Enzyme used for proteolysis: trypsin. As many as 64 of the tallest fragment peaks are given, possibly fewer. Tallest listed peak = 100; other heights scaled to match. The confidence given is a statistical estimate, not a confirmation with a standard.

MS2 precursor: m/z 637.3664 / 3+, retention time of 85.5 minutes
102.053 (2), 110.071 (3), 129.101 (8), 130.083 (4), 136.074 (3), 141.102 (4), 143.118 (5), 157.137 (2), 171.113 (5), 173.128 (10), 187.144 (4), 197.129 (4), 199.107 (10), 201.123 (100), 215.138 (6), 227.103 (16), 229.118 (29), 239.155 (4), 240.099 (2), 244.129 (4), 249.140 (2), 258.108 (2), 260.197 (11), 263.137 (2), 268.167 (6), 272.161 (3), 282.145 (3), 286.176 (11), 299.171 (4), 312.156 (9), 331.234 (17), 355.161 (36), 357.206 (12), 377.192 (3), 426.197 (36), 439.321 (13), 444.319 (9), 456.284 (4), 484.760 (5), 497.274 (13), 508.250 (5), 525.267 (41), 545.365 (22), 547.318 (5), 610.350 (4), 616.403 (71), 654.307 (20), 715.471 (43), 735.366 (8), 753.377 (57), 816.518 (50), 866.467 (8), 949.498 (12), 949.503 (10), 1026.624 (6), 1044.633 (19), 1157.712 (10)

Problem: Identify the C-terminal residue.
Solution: It is lysine (K).

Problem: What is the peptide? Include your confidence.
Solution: DLPEQAVIDLTVATIALK (prob. 0.99)

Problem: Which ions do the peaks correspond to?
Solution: {"immonium E": 102.053, "y1-H2O": 129.101, "internal AV-CO": 143.118, "internal AV": 171.113, "internal LT-CO": 187.144, "internal LT-H2O": 197.129, "internal PE-CO": 199.107, "a2": 201.123, "internal LT": 215.138, "internal PE": 227.103, "b2": 229.118, "internal EQ-H2O": 240.099, "internal EQ": 258.108, "y2": 260.197, "internal ATI-H2O": 268.167, "internal TVA": 272.161, "internal ATI": 286.176, "internal QAV": 299.171, "y3": 331.234, "internal PEQ": 355.161, "internal PEQA": 426.197, "y4": 444.319, "internal PEQAV": 525.267, "y5": 545.365, "y6": 616.403, "b6": 654.307, "y7": 715.471, "b7-H2O": 735.366, "b7": 753.377, "y8": 816.518, "b8": 866.467, "y10-H2O": 1026.624, "y10": 1044.633, "y11": 1157.712}

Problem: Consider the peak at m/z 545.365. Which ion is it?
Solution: The ion y5 gives the peak at m/z 545.365; it corresponds to the last 5 residues (TIALK), charge 1+.

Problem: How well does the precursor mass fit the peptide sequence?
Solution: Error in ppm: +0.1 (calculated m/z 637.3663).

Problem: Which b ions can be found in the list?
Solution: b2, b6, b7 and b8.

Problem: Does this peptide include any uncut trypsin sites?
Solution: Count: 0.